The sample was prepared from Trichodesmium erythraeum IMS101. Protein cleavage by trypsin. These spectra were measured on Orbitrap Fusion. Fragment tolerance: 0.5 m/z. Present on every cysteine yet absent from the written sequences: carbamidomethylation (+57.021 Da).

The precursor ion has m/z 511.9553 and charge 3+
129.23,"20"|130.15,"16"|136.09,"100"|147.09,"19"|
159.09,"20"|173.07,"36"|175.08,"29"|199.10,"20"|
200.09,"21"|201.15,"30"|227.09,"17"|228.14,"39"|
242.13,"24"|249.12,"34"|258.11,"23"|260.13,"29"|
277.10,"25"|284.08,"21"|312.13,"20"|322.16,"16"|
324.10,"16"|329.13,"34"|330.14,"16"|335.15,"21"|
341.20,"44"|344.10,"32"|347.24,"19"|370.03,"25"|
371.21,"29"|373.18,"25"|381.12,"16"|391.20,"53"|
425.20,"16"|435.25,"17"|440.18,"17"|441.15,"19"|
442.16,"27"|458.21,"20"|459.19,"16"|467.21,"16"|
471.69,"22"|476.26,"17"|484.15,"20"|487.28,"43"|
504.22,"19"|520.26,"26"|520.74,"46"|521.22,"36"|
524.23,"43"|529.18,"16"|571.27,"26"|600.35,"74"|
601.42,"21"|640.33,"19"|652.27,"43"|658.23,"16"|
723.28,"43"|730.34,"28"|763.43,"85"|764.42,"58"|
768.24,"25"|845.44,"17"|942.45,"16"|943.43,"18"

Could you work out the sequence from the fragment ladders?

Precursor record: m/z 511.9553 | charge 3+ | neutral mass 1532.844 Da.

The y series goes from the C-terminus, and its starting value is water plus a proton (19.018):
y1 147.09: +128.07 = K/Q
y2 260.13: +113.04 = L/I
y3 373.18: +113.05 = L/I
y4 487.28: +114.10 = N
y5 600.35: +113.07 = L/I
y6 763.43: +163.08 = Y
How far from the last y ion to MH+? 770.42 = residues left unassigned

Start at 1.007 (a proton) and follow the b series from the N-terminus:
b2 242.13: +241.12 = a gap, perhaps K/Q + L/I
b3 371.21: +129.08 = E
b4 442.16: +70.95 = A
b5 571.27: +129.11 = E
b6 658.23: +86.96 = S

Joining the ladders at b 658.23 and y 763.43: 113.20 = L/I

Result: [241.12]EAESLYLNLL(K/Q), incomplete where a mass is shown. L stands for leucine or isoleucine, which have the same mass.

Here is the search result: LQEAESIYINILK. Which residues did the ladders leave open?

The gap of 241.12 is LQ, calculated 241.143.
Whole peptide: calculated 1532.845 Da, measured 1532.844.

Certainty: near certain
Explained peaks: 147.09: y1, 260.13: y2, 373.18: y3, 487.28: y4, 600.35: y5, 763.43: y6, 242.13: b2, 371.21: b3, 442.16: b4, 571.27: b5, 658.23: b6, 524.23: b9^2, 425.20: b4-17, 136.09: immonium Y, 601.42: y5+i